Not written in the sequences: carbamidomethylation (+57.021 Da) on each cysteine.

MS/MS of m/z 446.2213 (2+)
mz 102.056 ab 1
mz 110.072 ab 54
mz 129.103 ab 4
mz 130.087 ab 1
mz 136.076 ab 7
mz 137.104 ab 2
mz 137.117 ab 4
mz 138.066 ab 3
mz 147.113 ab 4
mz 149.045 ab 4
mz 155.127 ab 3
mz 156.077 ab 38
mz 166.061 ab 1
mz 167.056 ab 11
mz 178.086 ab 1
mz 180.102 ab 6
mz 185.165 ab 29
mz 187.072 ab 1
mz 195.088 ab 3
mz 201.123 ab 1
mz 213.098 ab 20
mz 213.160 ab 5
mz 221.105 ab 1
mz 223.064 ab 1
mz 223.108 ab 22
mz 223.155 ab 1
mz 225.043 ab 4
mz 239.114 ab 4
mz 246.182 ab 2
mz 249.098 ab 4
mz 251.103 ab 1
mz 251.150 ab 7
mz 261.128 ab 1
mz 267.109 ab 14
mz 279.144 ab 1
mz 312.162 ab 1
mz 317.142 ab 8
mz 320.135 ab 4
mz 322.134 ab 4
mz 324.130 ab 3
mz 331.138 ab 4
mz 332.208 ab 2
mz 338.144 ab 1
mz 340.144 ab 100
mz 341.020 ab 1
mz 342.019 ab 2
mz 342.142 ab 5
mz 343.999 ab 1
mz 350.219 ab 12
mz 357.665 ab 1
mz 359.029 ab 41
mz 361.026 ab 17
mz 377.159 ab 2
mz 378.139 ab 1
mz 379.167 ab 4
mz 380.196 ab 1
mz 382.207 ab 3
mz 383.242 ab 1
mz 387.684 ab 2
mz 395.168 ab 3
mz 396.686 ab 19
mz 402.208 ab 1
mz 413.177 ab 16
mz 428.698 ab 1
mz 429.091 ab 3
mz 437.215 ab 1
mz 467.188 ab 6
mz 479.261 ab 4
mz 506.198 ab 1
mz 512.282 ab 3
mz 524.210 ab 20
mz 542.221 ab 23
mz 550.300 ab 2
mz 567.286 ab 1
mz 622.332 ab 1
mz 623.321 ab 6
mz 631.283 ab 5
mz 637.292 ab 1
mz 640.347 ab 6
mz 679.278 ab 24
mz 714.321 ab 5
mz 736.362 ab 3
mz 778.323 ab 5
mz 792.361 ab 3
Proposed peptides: {"VLHEAEGH": "99%"}
Modifications: none; Monoisotopic mass: 890.4246 Da; Bonds covered: 7 of 7; From protein: Small nuclear ribonucleoprotein Sm D3 (SNRPD3, P62318); Location: 9-16; Protein's organism: Homo sapiens; Stretches of unproven order: none
Interpreted peaks: [(102.056, "imm E"), (110.072, "imm H"), (138.066, "y1-H2O+"), (156.077, "y1+"), (185.165, "a2+"), (187.072, "int(EG)"), (195.088, "y2-H2O+"), (213.098, "y2+"), (213.160, "b2+"), (223.155, "int(LH-CO)"), (239.114, "int(HE-CO)"), (249.098, "int(HE-H2O)"), (251.150, "int(LH)"), (267.109, "int(HE)"), (320.135, "int(HEA-H2O)"), (324.130, "y3-H2O+"), (331.138, "y6-H2O++"), (332.208, "b3-H2O+"), (338.144, "int(HEA)"), (340.144, "y6++"), (342.142, "y3+"), (350.219, "b3+"), (380.196, "int(LHE)"), (387.684, "y7-H2O++"), (395.168, "y4-H2O+"), (396.686, "y7++"), (413.177, "y4+"), (437.215, "precursor-H2O++"), (467.188, "int(HEAE)"), (479.261, "b4+"), (524.210, "y5-H2O+"), (542.221, "y5+"), (550.300, "b5+"), (679.278, "y6+"), (736.362, "b7+"), (792.361, "y7+")]

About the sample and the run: organism=Homo sapiens. Sample conditions: material: formalin-fixed paraffin-embedded tumor tissue; clinical group: diffuse large B-cell lymphoma; mixed: patient tumor and super-SILAC cell line standard; extract: tryptic peptides, strong anion exchange fractionation. Precursors were fragmented using HCD.